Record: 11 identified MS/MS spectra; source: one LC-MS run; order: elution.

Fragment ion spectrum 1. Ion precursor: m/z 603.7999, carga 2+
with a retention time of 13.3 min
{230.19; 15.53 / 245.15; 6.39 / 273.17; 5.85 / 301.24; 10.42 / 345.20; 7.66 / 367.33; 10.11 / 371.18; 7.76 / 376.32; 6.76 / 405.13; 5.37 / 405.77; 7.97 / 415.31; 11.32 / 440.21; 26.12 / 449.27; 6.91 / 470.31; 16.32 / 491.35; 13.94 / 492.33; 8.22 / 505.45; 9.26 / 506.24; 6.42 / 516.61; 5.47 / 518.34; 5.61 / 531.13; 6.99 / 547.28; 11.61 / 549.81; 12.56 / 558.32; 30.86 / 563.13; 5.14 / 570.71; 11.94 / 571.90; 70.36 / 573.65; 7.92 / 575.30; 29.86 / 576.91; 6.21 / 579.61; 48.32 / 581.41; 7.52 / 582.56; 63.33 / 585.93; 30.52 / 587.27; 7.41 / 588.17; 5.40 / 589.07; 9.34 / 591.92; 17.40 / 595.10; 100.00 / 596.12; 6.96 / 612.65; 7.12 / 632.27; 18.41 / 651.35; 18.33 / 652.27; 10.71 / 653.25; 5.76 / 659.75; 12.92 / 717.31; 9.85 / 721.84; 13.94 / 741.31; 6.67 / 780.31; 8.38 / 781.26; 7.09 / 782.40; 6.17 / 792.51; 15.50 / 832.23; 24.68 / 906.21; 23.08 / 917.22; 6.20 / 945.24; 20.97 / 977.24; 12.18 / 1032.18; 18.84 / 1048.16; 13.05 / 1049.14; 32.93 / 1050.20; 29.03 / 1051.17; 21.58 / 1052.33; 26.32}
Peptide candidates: {"[TMT6plex]-ANC[Carbamidomethyl]PC[Carbamidomethyl]ISR": "secure, 99%"}
PTMs: a TMT 6/10/11-plex tag on the N-terminus, carbamidomethylation on C3 and carbamidomethylation on C5 | Share of listed intensity explained: 30% | Source protein: Lysine-specific demethylase 3B (KDM3B, Q7LBC6) | Protein positions: 1122-1129
Explained peaks: [(632.27, "y5"), (906.21, "y7"), (301.24, "b1"), (415.31, "b2"), (575.30, "b3"), (832.23, "b5"), (945.24, "b6"), (1032.18, "b7"), (245.15, "y2-NH3"), (558.32, "b3-NH3"), (273.17, "a1"), (547.28, "a3"), (595.10, "precursor-H2O 2+")]

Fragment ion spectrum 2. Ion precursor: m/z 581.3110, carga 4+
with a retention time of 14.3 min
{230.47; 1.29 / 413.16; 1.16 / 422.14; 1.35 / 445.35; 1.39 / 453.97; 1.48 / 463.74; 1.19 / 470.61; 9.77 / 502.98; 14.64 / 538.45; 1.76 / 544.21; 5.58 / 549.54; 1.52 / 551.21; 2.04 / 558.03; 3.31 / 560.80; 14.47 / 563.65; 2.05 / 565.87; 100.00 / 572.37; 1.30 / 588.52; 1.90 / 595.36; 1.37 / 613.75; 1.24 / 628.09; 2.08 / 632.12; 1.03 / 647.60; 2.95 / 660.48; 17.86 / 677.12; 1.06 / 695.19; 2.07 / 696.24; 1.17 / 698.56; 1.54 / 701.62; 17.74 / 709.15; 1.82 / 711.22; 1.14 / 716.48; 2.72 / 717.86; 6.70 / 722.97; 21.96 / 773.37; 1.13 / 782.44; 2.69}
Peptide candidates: {"[TMT6plex]-RPM[Oxidation]EEDGEEK[TMT6plex]SPSK[TMT6plex]": "secure, 99%"}
PTMs: a TMT 6/10/11-plex tag on the N-terminus, oxidation on M3, a TMT 6/10/11-plex tag on K10 and a TMT 6/10/11-plex tag on K14 | Share of listed intensity explained: 18% | Source protein: Interleukin enhancer-binding factor 3 (ILF3, Q12906) | Protein positions: 372-385
Explained peaks: [(647.60, "y4"), (502.98, "y5 2+"), (660.48, "y8 2+"), (717.86, "y9 2+"), (782.44, "y10 2+")]

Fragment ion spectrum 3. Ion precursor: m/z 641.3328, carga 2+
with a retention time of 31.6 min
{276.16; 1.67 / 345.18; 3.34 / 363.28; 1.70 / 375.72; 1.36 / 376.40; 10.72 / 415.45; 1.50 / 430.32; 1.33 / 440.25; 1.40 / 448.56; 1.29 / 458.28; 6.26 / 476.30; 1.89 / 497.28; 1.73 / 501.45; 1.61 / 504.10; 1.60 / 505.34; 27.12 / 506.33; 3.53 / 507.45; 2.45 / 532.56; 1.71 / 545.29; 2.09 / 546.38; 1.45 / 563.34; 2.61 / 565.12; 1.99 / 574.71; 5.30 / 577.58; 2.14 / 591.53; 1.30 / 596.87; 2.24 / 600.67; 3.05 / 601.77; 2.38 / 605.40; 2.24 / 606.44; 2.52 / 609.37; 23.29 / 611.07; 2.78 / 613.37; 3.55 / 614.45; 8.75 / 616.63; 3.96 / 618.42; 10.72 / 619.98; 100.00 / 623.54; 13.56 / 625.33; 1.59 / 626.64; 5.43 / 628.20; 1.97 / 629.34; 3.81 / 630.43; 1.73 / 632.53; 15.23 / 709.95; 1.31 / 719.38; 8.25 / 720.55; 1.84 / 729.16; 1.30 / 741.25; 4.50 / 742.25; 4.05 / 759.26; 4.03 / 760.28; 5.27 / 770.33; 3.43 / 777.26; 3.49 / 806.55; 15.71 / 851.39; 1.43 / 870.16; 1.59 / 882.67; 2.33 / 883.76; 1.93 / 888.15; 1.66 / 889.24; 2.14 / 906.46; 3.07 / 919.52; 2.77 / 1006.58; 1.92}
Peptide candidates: {"[Acetyl]-MNGMSVLMK[TMT6plex]": "probable, 95%"}
PTMs: acetylation on the N-terminus and a TMT 6/10/11-plex tag on K9 | Share of listed intensity explained: 19% | Source protein: Isoform 3 of Xyloside xylosyltransferase 1 (XXYLT1, Q8NBI6-3) | Protein positions: 1-9
Explained peaks: [(376.40, "y1"), (719.38, "y4"), (806.55, "y5"), (345.18, "b3"), (563.34, "b5"), (906.46, "b8"), (919.52, "y6-H2O"), (458.28, "b4-H2O"), (545.29, "b5-H2O"), (632.53, "precursor-H2O 2+"), (720.55, "y4 isotope")]

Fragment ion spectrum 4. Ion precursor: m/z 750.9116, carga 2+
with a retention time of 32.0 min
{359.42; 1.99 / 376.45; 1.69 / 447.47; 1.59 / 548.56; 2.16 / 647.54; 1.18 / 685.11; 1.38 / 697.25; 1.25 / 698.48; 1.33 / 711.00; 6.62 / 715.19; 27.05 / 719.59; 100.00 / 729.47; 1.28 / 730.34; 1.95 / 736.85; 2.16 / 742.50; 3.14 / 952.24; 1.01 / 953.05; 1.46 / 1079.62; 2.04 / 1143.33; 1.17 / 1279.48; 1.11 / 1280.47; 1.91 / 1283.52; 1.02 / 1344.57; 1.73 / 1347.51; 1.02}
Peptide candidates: {"[TMT6plex]-EFSNM[Oxidation]VTAK[TMT6plex]": "probable, 90%"}
PTMs: a TMT 6/10/11-plex tag on the N-terminus, oxidation on M5 and a TMT 6/10/11-plex tag on K9 | Share of listed intensity explained: 3% | Source protein: Neuroserpin (SERPINI1, Q99574) | Protein positions: 92-100
Explained peaks: [(376.45, "y1"), (447.47, "y2"), (548.56, "y3")]

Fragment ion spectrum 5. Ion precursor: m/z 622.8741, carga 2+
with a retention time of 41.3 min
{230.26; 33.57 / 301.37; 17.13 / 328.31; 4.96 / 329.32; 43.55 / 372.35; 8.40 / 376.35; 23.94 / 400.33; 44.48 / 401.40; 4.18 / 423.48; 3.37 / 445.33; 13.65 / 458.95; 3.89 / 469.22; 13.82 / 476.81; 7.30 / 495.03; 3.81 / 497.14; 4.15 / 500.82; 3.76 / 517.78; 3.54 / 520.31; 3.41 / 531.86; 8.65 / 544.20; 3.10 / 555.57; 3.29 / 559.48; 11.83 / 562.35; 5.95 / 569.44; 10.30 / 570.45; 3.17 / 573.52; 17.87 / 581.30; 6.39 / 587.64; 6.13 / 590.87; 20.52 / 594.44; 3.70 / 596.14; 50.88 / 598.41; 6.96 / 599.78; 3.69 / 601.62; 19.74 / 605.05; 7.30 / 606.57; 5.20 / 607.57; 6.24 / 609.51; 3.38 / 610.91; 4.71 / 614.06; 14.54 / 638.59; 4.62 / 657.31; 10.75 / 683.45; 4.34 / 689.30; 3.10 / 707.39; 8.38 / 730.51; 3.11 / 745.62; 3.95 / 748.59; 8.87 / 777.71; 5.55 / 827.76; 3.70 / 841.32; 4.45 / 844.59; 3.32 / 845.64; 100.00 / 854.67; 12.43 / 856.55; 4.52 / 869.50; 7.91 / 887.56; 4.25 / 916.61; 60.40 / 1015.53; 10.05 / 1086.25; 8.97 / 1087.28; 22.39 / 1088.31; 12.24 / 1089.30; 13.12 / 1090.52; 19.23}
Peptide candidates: {"[TMT6plex]-VAPEGWK[TMT6plex]": "probable, 95%"}
PTMs: a TMT 6/10/11-plex tag on the N-terminus and a TMT 6/10/11-plex tag on K7 | Share of listed intensity explained: 45% | Source protein: Tyrosine-protein phosphatase non-receptor type 13 (PTPN13, Q12923) | Protein positions: 635-641
Explained peaks: [(376.35, "y1"), (562.35, "y2"), (748.59, "y4"), (845.64, "y5"), (423.48, "y5 2+"), (916.61, "y6"), (458.95, "y6 2+"), (329.32, "b1"), (400.33, "b2"), (683.45, "b5"), (869.50, "b6"), (730.51, "y4-H2O"), (301.37, "a1"), (372.35, "a2"), (598.41, "a4"), (614.06, "precursor-H2O 2+"), (401.40, "b2 isotope")]

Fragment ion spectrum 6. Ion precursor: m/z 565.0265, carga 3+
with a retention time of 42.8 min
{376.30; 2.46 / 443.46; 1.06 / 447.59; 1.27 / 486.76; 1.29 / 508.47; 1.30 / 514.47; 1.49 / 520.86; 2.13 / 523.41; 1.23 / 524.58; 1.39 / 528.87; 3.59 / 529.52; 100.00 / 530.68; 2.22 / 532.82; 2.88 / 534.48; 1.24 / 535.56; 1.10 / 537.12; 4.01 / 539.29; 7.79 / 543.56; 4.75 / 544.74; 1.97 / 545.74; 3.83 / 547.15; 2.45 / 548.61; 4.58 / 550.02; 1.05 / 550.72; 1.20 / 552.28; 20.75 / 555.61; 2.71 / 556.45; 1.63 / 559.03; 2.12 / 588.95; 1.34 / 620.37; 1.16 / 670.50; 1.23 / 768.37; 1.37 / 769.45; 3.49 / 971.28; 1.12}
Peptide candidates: {"[TMT6plex]-NK[TMT6plex]LASTPFK[TMT6plex]": "probable, 90%"}
PTMs: a TMT 6/10/11-plex tag on the N-terminus, a TMT 6/10/11-plex tag on K2 and a TMT 6/10/11-plex tag on K9 | Share of listed intensity explained: 2% | Source protein: Lamina-associated polypeptide 2, isoform alpha (TMPO, P42166) | Protein positions: 666-674
Explained peaks: [(376.30, "y1"), (559.03, "precursor-H2O 3+")]

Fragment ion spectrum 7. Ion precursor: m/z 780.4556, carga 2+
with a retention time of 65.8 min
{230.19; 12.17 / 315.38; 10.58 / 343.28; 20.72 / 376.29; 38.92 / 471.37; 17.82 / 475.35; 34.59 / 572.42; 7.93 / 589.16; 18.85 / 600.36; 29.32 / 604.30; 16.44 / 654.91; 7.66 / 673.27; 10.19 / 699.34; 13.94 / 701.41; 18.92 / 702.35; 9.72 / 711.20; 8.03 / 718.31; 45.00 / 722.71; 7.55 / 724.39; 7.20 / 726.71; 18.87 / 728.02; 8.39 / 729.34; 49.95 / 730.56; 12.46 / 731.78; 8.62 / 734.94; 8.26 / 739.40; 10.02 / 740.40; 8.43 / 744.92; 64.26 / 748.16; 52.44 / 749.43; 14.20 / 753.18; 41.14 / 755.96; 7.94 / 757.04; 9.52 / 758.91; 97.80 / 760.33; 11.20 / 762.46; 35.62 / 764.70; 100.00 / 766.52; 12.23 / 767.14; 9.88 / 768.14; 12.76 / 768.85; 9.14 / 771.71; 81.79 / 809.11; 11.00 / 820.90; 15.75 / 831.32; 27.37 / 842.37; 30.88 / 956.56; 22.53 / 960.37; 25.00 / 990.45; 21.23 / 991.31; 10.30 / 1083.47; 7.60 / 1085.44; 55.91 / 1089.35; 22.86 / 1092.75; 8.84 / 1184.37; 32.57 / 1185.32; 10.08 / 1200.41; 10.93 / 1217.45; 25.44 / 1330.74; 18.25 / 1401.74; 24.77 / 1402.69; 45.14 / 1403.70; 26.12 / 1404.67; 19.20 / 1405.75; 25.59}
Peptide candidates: {"[TMT6plex]-LQEEINEVK[TMT6plex]": "secure, 99%"}
PTMs: a TMT 6/10/11-plex tag on the N-terminus and a TMT 6/10/11-plex tag on K9 | Share of listed intensity explained: 40% | Source protein: Inhibitor of nuclear factor kappa-B kinase-interacting protein (IKBIP, Q70UQ0) | Protein positions: 122-130
Explained peaks: [(376.29, "y1"), (475.35, "y2"), (604.30, "y3"), (718.31, "y4"), (831.32, "y5"), (960.37, "y6"), (1089.35, "y7"), (1217.45, "y8"), (343.28, "b1"), (471.37, "b2"), (600.36, "b3"), (729.34, "b4"), (842.37, "b5"), (956.56, "b6"), (1085.44, "b7"), (1184.37, "b8"), (711.20, "b4-H2O"), (572.42, "a3"), (771.71, "precursor-H2O 2+"), (1185.32, "b8 isotope")]

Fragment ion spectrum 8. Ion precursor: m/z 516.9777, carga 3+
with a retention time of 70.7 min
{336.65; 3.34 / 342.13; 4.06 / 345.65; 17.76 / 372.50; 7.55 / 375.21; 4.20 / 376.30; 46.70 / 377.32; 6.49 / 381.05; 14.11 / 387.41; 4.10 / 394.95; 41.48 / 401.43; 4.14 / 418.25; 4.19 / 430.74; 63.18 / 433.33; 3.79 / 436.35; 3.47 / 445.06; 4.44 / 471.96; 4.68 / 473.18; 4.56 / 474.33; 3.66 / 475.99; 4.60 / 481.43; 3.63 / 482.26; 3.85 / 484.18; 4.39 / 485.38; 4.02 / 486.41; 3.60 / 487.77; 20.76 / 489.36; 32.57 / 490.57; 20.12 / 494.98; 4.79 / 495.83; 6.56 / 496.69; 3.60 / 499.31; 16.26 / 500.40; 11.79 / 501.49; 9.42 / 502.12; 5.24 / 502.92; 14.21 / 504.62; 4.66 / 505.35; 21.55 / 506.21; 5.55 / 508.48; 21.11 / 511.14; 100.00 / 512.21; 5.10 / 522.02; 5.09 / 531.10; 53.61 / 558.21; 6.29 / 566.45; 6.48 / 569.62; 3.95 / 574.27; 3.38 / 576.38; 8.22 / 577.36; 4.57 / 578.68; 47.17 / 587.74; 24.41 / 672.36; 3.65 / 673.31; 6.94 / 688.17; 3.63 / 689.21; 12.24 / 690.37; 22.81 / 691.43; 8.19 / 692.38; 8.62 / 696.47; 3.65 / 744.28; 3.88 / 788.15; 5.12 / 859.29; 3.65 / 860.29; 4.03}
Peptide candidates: {"[TMT6plex]-AIQM[Oxidation]VANSLK[TMT6plex]": "secure, 99%"}
PTMs: a TMT 6/10/11-plex tag on the N-terminus, oxidation on M4 and a TMT 6/10/11-plex tag on K10 | Share of listed intensity explained: 53% | Source protein: RAC-beta serine/threonine-protein kinase (AKT2, P31751) | Protein positions: 102-111
Explained peaks: [(376.30, "y1"), (489.36, "y2"), (576.38, "y3"), (690.37, "y4"), (381.05, "y5 2+"), (394.95, "b5 2+"), (531.10, "b8 2+"), (587.74, "b9 2+"), (345.65, "y4 2+ or b4 2+"), (430.74, "y6 2+ or b6 2+"), (511.14, "precursor-H2O 3+"), (377.32, "y1 isotope"), (691.43, "y4 isotope")]

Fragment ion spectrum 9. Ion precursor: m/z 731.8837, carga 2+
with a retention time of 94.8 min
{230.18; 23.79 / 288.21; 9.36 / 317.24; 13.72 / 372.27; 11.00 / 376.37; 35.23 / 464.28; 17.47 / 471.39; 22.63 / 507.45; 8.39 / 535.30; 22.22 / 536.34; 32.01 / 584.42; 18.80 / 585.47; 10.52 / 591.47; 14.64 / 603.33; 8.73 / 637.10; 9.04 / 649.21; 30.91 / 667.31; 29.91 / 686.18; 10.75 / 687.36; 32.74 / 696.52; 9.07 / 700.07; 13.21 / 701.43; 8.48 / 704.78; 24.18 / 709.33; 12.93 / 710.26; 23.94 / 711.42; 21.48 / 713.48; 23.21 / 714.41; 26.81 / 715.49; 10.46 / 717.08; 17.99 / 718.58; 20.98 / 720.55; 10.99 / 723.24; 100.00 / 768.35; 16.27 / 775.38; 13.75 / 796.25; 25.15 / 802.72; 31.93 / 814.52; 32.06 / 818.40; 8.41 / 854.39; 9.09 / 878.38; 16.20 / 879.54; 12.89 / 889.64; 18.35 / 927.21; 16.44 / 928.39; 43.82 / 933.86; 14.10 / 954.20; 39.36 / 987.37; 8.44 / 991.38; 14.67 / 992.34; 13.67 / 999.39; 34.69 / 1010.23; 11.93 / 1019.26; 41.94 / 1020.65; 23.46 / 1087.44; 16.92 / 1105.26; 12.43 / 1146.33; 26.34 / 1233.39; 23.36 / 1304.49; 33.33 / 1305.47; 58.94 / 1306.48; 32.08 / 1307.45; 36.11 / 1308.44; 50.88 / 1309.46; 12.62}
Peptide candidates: {"[TMT6plex]-SFANFMC[Carbamidomethyl]K[TMT6plex]": "secure, 99%"}
PTMs: a TMT 6/10/11-plex tag on the N-terminus, carbamidomethylation on C7 and a TMT 6/10/11-plex tag on K8 | Share of listed intensity explained: 34% | Source protein: Corepressor interacting with RBPJ 1 (CIR1, Q86X95) | Protein positions: 4-11
Explained peaks: [(376.37, "y1"), (536.34, "y2"), (667.31, "y3"), (814.52, "y4"), (928.39, "y5"), (999.39, "y6"), (1146.33, "y7"), (317.24, "b1"), (464.28, "b2"), (535.30, "b3"), (796.25, "b5"), (927.21, "b6"), (1087.44, "b7"), (507.45, "a3"), (649.21, "b4 or y3-H2O"), (723.24, "precursor-H2O 2+")]

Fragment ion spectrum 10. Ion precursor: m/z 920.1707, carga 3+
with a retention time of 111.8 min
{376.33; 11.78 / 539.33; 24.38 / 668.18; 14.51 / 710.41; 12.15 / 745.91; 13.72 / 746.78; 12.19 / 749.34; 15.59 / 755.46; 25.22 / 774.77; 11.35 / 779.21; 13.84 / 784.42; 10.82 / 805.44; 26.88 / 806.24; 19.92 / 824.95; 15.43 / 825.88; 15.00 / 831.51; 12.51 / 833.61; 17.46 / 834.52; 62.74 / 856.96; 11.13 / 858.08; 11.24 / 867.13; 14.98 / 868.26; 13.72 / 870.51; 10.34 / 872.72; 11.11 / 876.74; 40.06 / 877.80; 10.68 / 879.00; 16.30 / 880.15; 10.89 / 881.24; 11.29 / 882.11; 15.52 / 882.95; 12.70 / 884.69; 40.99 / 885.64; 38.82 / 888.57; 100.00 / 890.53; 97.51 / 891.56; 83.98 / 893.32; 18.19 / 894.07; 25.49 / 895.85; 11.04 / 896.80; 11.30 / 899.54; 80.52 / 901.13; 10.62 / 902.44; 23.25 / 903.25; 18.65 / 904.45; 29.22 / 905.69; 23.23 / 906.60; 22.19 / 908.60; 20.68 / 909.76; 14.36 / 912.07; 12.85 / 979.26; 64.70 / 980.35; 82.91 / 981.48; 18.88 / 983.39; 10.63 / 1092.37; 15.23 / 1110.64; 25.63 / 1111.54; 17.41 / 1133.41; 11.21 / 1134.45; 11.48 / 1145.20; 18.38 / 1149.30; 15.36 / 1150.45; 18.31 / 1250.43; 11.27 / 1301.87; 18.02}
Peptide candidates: {"[TMT6plex]-RVSSTWTTTTSATGLPTLEPAPVR": "probable, 90%"}
PTMs: a TMT 6/10/11-plex tag on the N-terminus | Share of listed intensity explained: 17% | Source protein: cGMP-inhibited 3',5'-cyclic phosphodiesterase 3A (PDE3A, Q14432) | Protein positions: 436-459
Explained peaks: [(539.33, "y5"), (668.18, "y6"), (979.26, "y9"), (856.96, "y17 2+"), (805.44, "b13 2+"), (890.53, "b15 2+"), (1110.64, "b19 2+")]

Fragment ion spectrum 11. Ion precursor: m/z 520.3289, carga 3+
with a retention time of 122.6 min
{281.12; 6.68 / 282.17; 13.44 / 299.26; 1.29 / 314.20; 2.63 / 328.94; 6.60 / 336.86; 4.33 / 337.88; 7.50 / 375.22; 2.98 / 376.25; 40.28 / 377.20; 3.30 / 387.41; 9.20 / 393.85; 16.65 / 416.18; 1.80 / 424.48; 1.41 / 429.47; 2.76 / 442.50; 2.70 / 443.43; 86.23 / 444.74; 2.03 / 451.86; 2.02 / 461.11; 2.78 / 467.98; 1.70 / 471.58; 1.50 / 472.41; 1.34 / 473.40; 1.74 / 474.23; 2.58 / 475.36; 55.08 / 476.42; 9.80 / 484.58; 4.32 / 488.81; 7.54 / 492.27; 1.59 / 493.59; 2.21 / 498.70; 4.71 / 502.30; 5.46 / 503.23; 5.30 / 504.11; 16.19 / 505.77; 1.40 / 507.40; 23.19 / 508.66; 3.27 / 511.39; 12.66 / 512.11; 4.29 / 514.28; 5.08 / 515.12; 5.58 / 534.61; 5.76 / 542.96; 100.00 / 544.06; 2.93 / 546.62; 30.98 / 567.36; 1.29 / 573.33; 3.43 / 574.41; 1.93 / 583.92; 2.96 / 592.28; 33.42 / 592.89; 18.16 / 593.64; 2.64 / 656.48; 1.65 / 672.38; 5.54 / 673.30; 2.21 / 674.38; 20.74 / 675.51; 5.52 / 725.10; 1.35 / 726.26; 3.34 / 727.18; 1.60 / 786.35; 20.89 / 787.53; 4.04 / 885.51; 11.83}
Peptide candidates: {"[TMT6plex]-VPFVNVQAVK[TMT6plex]": "secure, 99%"}
PTMs: a TMT 6/10/11-plex tag on the N-terminus and a TMT 6/10/11-plex tag on K10 | Share of listed intensity explained: 67% | Source protein: Carboxypeptidase A2 (CPA2, P48052) | Protein positions: 69-78
Explained peaks: [(376.25, "y1"), (475.36, "y2"), (674.38, "y4"), (387.41, "y5 2+"), (573.33, "b3"), (672.38, "b4"), (786.35, "b5"), (393.85, "b5 2+"), (885.51, "b6"), (443.43, "b6 2+"), (507.40, "b7 2+"), (542.96, "b8 2+"), (592.28, "b9 2+"), (377.20, "y1 isotope"), (476.42, "y2 isotope"), (673.30, "b4 isotope"), (675.51, "y4 isotope"), (787.53, "b5 isotope")]

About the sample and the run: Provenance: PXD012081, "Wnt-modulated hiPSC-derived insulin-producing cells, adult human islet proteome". Sampled organism(s): Homo sapiens. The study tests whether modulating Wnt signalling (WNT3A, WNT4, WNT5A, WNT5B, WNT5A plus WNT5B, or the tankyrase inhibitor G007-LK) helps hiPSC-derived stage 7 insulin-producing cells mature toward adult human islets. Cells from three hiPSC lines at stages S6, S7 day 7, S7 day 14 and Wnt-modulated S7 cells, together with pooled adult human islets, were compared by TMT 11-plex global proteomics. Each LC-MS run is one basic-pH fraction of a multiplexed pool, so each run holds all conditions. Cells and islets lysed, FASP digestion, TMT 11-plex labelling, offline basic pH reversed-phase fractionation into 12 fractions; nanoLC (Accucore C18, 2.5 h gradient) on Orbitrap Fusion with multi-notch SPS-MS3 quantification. Conditions of this sample: run type: fraction series; material: hiPSC-derived pancreatic endocrine cells and adult pancreatic islets (mixed in TMT pool); extract: basic pH reversed-phase peptide fraction. Cleavage enzyme: trypsin. Run on Orbitrap Fusion, fragmented with CID. Expect fragment mass errors of up to 0.5 m/z.